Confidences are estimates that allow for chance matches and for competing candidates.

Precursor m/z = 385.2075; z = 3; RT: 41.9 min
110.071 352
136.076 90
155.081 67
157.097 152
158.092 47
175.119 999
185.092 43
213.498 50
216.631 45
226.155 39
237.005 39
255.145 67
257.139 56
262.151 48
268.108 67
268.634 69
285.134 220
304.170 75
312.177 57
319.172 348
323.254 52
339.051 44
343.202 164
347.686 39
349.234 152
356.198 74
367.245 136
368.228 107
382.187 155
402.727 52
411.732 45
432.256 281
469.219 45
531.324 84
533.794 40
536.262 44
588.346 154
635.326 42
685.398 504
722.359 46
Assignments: 175.119 [y1], 262.151 [y2], 319.172 [y3], 432.256 [y4], 216.631 [y4++], 531.324 [y5], 588.346 [y6], 685.398 [y7], 343.202 [y7++], 411.732 [y8++], 533.794 [y10++], 356.198 [y10+++], 185.092 [b2], 469.219 [b4], 722.359 [b7], 158.092 [y1-NH3], 402.727 [y8-H2O++], 157.097 [a2], 155.081 [internal PG], 257.139 [internal FH-CO], 285.134 [internal FH], 382.187 [internal PFH], 536.262 [internal PFHPG], 635.326 [internal PFHPGV], 110.071 [immonium H]
Rank 1: SPFHPGVLGSR - very high, 99%
Intensity explained: 79% | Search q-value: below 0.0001

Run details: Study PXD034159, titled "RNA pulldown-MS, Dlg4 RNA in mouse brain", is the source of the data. The sample material stems from Mus musculus. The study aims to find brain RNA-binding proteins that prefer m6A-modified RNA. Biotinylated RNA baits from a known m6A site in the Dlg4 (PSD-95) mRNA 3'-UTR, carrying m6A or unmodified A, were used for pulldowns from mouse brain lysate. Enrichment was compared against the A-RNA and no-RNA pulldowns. Sample conditions: material: brain lysate; extract: RNA pulldown eluate (biotin elution). Protease for the digest: trypsin. Instrument = Q Exactive HF.